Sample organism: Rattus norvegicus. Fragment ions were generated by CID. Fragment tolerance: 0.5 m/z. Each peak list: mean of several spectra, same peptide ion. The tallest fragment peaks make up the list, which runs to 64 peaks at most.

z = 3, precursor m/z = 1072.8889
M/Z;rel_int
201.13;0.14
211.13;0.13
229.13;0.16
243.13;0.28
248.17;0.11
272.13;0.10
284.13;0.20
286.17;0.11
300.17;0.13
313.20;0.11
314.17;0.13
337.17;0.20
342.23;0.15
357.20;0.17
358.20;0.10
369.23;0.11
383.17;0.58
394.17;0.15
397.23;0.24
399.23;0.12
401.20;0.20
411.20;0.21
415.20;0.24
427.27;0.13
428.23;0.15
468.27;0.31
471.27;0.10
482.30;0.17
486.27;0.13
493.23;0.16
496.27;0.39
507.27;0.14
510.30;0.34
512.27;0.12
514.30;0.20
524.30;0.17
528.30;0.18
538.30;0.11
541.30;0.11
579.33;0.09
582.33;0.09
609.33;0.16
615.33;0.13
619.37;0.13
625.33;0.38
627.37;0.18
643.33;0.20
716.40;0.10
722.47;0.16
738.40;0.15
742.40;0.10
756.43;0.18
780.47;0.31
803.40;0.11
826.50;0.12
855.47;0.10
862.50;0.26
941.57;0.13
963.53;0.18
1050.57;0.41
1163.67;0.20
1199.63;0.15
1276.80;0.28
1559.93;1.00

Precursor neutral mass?
Subtract 1.00728 from the m/z and multiply the result by 3: 3215.645 Da.

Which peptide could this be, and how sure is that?
* EVGDIEIVVNNAGAIYPADLLSTKDEEITK | 0.99

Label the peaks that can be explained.
201.13 a2
211.13 b2-18
229.13 b2
248.17 y2
286.17 b3
383.17 b4-18
401.20 b4
482.30 y8(2+)
486.27 a5
496.27 b5-18
514.30 b5
582.33 y10(2+)
615.33 a6
619.37 y5
625.33 b6-18
643.33 b6
716.40 y6-18
738.40 b7-18
756.43 b7
780.47 y14(2+)
855.47 b8
862.50 y7
963.53 y8
1050.57 y9
1163.67 y10
1276.80 y11
1559.93 y14

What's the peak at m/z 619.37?
The ion observed at m/z 619.37 is y5. It represents the last 5 residues (EEITK), charge 1+.